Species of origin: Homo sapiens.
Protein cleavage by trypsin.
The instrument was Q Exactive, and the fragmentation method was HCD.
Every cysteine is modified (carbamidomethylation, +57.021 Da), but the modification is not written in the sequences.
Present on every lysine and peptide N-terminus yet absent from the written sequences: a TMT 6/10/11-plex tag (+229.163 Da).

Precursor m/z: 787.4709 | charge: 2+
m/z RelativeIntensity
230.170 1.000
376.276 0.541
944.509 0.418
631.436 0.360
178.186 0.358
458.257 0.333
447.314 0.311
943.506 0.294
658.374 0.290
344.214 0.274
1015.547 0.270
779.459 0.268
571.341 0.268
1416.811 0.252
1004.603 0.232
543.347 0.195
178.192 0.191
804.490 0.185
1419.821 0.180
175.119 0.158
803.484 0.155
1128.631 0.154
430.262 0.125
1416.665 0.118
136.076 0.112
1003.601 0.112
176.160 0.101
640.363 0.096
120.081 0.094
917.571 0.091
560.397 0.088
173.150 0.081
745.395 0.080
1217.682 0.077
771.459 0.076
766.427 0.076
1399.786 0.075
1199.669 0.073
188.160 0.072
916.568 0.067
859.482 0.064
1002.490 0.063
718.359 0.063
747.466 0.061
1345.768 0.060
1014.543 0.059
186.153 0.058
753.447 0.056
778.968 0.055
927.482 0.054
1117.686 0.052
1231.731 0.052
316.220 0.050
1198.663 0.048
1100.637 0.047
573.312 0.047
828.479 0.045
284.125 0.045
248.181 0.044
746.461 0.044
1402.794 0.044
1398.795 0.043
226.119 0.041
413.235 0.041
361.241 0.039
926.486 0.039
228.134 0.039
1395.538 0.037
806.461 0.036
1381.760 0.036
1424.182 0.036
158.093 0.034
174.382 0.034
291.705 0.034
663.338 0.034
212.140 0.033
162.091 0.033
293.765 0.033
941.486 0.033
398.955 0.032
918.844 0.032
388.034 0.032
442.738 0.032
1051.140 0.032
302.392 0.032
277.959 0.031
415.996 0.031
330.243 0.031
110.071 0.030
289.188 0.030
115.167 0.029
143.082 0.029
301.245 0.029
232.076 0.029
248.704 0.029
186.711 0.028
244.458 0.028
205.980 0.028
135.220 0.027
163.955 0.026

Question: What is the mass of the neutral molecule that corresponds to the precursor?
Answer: The value is 1572.927 Da, the product of (m/z − 1.00728) and 2.

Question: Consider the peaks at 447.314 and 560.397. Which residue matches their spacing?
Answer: The gap comes to 113.083. The residue that fits is leucine or isoleucine (L/I), residue mass 113.084.

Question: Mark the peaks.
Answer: {"intact tag": 230.17, "a1+": 316.22, "b1+": 344.21, "y1+": 376.28, "a2+": 430.26, "y2+": 447.31, "b2+": 458.26, "a3+": 543.35, "y3+": 560.40, "b3+": 571.34, "y4+": 631.44, "b4-H2O+": 640.36, "b4+": 658.37, "y5+": 746.46, "b5-H2O+": 753.45, "b5+": 771.46, "y6+": 803.48, "b6+": 828.48, "y7+": 916.57, "b7-NH3+": 926.49, "b7+": 943.51, "y8+": 1003.60, "b8+": 1014.54, "b10+": 1198.66}

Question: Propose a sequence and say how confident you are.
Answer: NNLSLGDALAK
Estimated confidence: secure

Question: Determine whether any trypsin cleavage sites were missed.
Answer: None.

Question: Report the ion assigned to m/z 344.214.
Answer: m/z 344.214 is identified as b1+, representing the first residue (N), charge 1+.

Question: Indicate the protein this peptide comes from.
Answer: Patatin-like phospholipase domain-containing protein 2 (PNPLA2, Q96AD5), residues 425 to 435.